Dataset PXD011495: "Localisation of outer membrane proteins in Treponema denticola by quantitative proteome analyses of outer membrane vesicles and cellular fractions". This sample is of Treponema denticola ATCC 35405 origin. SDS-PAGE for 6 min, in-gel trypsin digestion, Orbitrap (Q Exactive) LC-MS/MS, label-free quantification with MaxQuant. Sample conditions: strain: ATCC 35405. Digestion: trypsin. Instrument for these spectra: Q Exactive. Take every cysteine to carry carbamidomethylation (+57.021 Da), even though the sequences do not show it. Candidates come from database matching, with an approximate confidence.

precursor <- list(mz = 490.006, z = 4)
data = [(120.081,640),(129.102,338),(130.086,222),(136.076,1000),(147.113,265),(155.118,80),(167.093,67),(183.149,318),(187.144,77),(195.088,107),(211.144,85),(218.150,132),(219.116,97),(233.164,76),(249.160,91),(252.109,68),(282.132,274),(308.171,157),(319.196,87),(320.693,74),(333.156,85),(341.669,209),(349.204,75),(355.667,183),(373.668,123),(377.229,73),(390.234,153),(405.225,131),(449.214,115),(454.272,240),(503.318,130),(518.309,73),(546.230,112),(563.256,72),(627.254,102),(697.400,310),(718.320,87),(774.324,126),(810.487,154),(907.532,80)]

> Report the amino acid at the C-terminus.
Lysine (K).

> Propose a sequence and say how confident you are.
M[Oxidation]VEHNFLYPLGHIATAK
Assignment confidence: secure

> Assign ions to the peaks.
147.113 → y1
218.150 → y2
319.196 → y3
390.234 → y4
503.318 → y5
320.693 → y6^2
697.400 → y7
349.204 → y7^2
810.487 → y8
907.532 → y9
454.272 → y9^2
627.254 → b5
774.324 → b6
129.102 → y1-18
130.086 → y1-17
449.214 → b4-64
563.256 → b5-64
219.116 → a2
167.093 → internal GH-28
183.149 → internal PL-28
195.088 → internal GH
211.144 → internal PL
252.109 → internal HN
308.171 → internal LGH
405.225 → internal PLGH
518.309 → internal PLGHI
120.081 → imm F
136.076 → imm Y

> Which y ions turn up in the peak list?
y1, y2, y3, y4, y5, y6, y7, y8 and y9.